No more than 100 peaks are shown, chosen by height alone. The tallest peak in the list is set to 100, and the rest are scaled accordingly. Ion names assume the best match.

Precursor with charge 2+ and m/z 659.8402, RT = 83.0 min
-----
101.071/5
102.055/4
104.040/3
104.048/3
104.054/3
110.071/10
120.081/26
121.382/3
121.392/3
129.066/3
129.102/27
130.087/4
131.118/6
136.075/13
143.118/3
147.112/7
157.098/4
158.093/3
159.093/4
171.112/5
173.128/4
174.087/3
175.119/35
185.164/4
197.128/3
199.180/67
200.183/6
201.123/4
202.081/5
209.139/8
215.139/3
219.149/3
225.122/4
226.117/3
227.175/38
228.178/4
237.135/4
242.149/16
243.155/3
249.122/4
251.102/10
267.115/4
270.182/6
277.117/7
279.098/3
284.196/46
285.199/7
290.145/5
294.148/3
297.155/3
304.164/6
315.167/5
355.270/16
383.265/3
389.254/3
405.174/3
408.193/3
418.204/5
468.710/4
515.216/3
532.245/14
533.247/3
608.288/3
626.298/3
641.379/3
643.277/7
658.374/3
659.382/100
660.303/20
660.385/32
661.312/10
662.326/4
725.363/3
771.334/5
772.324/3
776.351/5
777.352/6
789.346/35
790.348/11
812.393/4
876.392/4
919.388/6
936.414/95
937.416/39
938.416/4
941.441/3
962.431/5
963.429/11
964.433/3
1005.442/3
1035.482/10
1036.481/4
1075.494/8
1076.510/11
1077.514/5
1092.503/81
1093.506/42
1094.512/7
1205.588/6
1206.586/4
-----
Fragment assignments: 175.119 is y1 +R, 290.145 is y2 +D, 418.204 is y3 +Q, 532.245 is y4 +N, 789.346 is y6 +EQ, 936.414 is y7 +F, 468.710 is y7(2+), 1035.482 is y8 +V, 1092.503 is y9 +G, 1205.588 is y10 +L, 227.175 is b2 +LL, 284.196 is b3 +G, 383.265 is b4 +V, 158.093 is y1-17, 515.216 is y4-17, 643.277 is y5-17, 771.334 is y6-18, 772.324 is y6-17, 919.388 is y7-17, 199.180 is a2, 355.270 is a4, 129.102 is GV-28 internal, 143.118 is LG-28 internal, 157.098 is GV internal, 171.112 is LG internal, 249.122 is FE-28 internal, 270.182 is LGV internal, 277.117 is FE internal, 304.164 is GVF internal, 405.174 is FEQ internal, 101.071 is Imm-Q, 102.055 is Imm-E, 120.081 is Imm-F, 200.183 is a2 isotope, 228.178 is b2 isotope, 285.199 is b3 isotope, 533.247 is y4 isotope, 790.348 is y6 isotope, 937.416 is y7 isotope, 938.416 is y7 2nd isotope, 1036.481 is y8 isotope, 1093.506 is y9 isotope, 1094.512 is y9 2nd isotope, 1206.586 is y10 isotope
Peptide matches:
1. LLGVFEQNQDR (very strong)
Mods: none | Theoretical neutral mass: 1317.6677 Da | Explained intensity: 64% | Protein match: Diphosphoinositol polyphosphate phosphohydrolase 3-alpha (Nudt10, P0C027) | Location: 79-89 | Species: Mus musculus | Neutral mass: 1317.666 Da | Order not shown by the fragments: E6-Q7

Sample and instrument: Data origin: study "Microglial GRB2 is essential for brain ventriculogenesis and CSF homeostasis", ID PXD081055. The origin of the sample is Mus musculus. Sample details: material: whole brain; genotype: wild type (Grb2 fl/fl control). The enzyme used for digestion was trypsin. Mass spectrometer: Q Exactive Plus. Fragmentation method: HCD.